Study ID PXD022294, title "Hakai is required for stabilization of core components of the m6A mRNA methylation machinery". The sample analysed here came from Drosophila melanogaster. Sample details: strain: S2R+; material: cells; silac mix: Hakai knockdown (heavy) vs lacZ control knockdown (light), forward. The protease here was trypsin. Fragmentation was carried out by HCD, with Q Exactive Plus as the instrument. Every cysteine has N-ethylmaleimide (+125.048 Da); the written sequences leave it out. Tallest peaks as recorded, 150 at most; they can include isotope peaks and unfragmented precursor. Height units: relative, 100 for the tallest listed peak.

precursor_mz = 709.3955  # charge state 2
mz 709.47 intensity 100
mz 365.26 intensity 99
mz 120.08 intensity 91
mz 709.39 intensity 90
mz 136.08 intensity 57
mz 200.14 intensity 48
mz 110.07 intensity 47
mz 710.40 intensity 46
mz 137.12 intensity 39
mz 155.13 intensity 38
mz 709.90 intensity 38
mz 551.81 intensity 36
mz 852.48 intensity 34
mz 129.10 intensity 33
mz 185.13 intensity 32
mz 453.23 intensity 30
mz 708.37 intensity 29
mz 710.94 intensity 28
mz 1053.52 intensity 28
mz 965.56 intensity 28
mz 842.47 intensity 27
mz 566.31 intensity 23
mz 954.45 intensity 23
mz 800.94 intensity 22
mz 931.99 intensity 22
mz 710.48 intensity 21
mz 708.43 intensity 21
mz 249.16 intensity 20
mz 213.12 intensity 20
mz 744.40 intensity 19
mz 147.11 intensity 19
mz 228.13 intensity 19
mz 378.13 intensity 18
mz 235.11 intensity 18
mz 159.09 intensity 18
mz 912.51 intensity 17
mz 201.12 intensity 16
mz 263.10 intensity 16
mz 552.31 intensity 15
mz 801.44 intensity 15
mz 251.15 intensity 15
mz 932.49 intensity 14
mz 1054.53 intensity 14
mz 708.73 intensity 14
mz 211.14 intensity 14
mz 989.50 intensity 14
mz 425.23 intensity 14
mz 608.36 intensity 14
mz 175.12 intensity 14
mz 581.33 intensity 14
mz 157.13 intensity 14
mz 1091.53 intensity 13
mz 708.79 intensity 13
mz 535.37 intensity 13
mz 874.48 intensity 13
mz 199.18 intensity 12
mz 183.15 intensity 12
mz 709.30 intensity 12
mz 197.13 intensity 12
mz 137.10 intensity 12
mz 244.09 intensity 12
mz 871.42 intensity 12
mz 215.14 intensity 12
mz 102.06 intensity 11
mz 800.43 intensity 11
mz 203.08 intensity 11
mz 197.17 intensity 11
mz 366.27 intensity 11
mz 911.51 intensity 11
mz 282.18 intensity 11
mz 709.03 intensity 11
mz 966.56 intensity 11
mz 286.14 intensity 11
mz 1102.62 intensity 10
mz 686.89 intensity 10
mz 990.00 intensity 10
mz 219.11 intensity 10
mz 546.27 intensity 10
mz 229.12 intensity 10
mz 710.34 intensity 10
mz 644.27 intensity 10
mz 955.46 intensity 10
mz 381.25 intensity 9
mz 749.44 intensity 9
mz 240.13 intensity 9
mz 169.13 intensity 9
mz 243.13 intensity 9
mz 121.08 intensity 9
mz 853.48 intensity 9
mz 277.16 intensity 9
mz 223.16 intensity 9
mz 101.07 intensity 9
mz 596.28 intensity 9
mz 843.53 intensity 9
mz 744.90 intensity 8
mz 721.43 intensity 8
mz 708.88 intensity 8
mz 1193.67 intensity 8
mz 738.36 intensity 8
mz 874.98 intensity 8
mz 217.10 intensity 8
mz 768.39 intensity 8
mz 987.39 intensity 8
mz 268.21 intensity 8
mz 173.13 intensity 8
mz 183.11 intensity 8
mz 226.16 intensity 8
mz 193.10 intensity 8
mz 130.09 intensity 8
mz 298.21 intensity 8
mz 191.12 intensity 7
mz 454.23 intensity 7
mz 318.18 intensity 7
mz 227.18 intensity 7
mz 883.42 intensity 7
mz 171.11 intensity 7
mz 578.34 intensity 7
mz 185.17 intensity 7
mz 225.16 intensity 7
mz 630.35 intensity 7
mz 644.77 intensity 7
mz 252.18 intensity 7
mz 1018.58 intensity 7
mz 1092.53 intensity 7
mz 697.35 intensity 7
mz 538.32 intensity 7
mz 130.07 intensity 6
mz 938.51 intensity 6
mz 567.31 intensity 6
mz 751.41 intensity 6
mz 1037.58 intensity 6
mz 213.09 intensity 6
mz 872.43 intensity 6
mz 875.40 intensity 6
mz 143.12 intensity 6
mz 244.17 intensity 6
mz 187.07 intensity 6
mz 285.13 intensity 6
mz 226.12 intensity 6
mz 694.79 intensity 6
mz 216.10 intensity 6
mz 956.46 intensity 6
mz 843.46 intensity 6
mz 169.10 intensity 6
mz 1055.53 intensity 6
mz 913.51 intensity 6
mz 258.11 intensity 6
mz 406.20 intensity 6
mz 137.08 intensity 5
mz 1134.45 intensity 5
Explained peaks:
ion	m/z
imm(H)	110.07
y1-H2O	137.12
y1	155.13
b2	203.08
internal-ADA	258.11
y2	268.21
internal-DAV	286.14
y3	365.26
y3 M+1	366.27
internal-AVPL	381.25
a4	425.23
b4	453.23
b4 M+1	454.23
y5	535.37
a5	538.32
y10²⁺	551.81
y10²⁺ M+1	552.31
b5	566.31
b5 M+1	567.31
y11²⁺	608.36
b6	697.35
p²⁺	709.39
p²⁺ M+1	709.90
p²⁺ M+2	710.40
y7	721.43
b7	768.39
y8	852.48
y8 M+1	853.48
b8	883.42
b9	954.45
b9 M+1	955.46
b9 M+2	956.46
y9	965.56
y9 M+1	966.56
b10	1053.52
b10 M+1	1054.53
b10 M+2	1055.53
y10	1102.62
Call: MALHIMADAVPLK(+8)
Conf.: 0.99
PTMs: a heavy SILAC label on K13
Formula: C57[13C]6H108N14[15N]2O16S2
Error: +3.7 ppm
Explained intensity: 35%
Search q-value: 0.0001